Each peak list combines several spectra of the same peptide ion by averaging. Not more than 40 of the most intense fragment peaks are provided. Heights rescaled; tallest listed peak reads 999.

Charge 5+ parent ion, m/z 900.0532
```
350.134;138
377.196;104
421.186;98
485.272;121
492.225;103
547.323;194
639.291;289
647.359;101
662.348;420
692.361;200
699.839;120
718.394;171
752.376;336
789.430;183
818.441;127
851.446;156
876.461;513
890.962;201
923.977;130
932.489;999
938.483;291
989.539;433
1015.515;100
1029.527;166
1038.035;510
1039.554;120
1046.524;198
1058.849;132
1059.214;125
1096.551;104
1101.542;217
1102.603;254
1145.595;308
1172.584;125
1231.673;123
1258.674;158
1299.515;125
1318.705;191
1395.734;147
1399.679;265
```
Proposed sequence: SVAN[Deamidated]LFDLTTFISSVDRDYLYPNPGSNIHIVNNGVDTSALR
Confidence in the match: low
Alternative assignments: SVANLFDLTTFISSVDRDYLYPN[Deamidated]PGSNIHIVNNGVDTSALR (very low); SVANLFDLTTFISSVDRDYLYPNPGSN[Deamidated]IHIVNNGVDTSALR (very low)
Positional isomers that this scan does not fully resolve.
Fragment assignments for the first candidate: 547.323: y5, 662.348: y6, 818.441: y8, 932.489: y9, 1046.524: y10, 1145.595: y11, 1258.674: y12, 1395.734: y13, 1038.035: y20^2, 692.361: y20^3, 1029.527: y28^3, 923.977: y18-NH3^2

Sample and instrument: The sample was obtained from Escherichia coli. Fragmentation type: HCD.